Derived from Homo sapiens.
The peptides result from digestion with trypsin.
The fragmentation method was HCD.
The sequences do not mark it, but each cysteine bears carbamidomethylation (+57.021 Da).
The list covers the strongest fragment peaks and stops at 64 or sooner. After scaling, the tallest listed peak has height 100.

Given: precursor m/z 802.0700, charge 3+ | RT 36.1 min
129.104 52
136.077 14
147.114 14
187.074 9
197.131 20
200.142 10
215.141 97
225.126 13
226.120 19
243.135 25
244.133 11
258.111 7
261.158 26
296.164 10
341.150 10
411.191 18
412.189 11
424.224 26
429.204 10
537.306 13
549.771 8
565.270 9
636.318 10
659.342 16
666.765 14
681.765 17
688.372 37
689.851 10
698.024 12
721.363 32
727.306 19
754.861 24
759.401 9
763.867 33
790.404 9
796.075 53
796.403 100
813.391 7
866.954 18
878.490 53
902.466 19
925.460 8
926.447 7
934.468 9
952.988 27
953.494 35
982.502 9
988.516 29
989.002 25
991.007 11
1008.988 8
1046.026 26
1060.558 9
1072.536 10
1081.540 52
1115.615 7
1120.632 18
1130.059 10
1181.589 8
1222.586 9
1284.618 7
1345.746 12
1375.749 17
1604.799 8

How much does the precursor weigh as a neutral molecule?
2403.188 Da, where the mass equals 3 times (m/z − 1.00728).

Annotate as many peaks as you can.
147.114 (y1); 261.158 (y2); 424.224 (y3); 537.306 (y4); 878.490 (y7); 689.851 (y11^2); 1604.799 (y13); 866.954 (y14^2); 902.466 (y15^2); 952.988 (y16^2); 988.516 (y17^2); 1046.026 (y18^2); 1081.540 (y19^2); 721.363 (y19^3); 243.135 (b2); 429.204 (b4); 763.867 (b14^2); 934.468 (b17^2); 991.007 (b18^2); 1072.536 (b19^2); 129.104 (y1-18); 244.133 (y2-17); 225.126 (b2-18); 296.164 (b3-18); 411.191 (b4-18); 754.861 (b14-18^2); 925.460 (b17-18^2); 982.502 (b18-17^2); 215.141 (a2); 796.075 (precursor-18^3); 796.403 (precursor-17^3); 187.074 (int(AN(deam))); 200.142 (int(AK)); 258.111 (int(AN(deam)A)); 727.306 (int(PEDRND)); 136.077 (Y immonium); 953.494 (y16^2 M+1)

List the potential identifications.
{"EIAN(deam)ATAKPEDRNDPMLLYNK": "99%"}